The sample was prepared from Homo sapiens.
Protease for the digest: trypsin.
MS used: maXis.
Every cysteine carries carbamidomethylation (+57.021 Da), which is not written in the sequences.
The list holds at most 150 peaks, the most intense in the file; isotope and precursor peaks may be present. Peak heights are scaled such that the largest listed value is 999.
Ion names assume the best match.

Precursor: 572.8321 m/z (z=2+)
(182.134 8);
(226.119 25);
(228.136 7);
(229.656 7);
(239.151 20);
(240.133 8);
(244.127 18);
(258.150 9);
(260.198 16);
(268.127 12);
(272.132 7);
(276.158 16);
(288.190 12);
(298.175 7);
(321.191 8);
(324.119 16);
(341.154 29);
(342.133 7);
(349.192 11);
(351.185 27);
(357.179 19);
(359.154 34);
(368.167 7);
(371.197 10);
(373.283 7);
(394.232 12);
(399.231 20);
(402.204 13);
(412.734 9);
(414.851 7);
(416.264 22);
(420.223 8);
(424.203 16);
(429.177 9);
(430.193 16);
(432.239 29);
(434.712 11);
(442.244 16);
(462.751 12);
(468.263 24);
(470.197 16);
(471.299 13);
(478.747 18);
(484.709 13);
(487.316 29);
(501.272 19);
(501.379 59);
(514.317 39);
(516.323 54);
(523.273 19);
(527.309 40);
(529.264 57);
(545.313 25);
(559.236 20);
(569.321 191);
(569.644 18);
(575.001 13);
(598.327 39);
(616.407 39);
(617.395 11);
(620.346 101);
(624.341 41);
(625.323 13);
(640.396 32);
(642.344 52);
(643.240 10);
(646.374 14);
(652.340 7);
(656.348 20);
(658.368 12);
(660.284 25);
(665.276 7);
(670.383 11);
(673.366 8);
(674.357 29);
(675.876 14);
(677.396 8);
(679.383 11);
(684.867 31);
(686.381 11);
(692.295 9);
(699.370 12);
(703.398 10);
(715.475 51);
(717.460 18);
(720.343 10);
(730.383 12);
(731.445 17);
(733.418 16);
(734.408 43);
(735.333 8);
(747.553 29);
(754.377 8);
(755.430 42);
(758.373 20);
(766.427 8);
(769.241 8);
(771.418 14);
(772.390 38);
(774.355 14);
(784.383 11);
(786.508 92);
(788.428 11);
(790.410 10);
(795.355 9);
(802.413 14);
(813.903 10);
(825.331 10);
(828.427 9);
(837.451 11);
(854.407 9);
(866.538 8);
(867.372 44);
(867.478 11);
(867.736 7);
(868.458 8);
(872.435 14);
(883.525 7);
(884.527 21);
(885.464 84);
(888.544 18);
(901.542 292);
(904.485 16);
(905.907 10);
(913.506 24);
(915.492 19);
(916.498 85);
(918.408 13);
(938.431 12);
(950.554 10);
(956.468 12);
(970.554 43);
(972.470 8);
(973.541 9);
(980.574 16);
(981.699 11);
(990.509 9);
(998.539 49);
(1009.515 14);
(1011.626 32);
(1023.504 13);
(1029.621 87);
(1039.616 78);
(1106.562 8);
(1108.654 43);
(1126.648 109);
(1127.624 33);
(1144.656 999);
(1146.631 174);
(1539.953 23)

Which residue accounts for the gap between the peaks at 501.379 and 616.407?
For a gap of 115.028, the match is aspartate (D), with residue mass 115.027.

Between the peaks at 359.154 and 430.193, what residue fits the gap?
For a gap of 71.039, the match is alanine (A), with residue mass 71.037.

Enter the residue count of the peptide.
A total of 10 residues.

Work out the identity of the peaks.
b2-H2O	226.119
b2	244.127
y2	260.198
b3-NH3	342.133
b3	359.154
y3	373.283
b4	430.193
y4	501.379
b5	529.264
y5	616.407
y6	715.475
b7-H2O	754.377
b7	772.390
y7	786.508
b8-NH3	868.458
y8-H2O	883.525
y8-NH3	884.527
b8	885.464
y8	901.542
a9	970.554
b9	998.539
y9-H2O	1011.626
y9	1029.621
parent	1144.656

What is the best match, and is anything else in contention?
1. DKDAVDKLLK (secure)

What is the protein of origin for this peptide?
Protein S100-P (S100P, P25815), residues 50 to 59.

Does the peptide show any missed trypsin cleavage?
It contains 2, located after K2 and K7.

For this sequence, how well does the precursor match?
Using the theoretical m/z of 572.8322, one obtains an error of -0.3 ppm.

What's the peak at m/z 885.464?
m/z 885.464 is assigned as b8, that is, the first 8 residues (DKDAVDKL), charge 1+.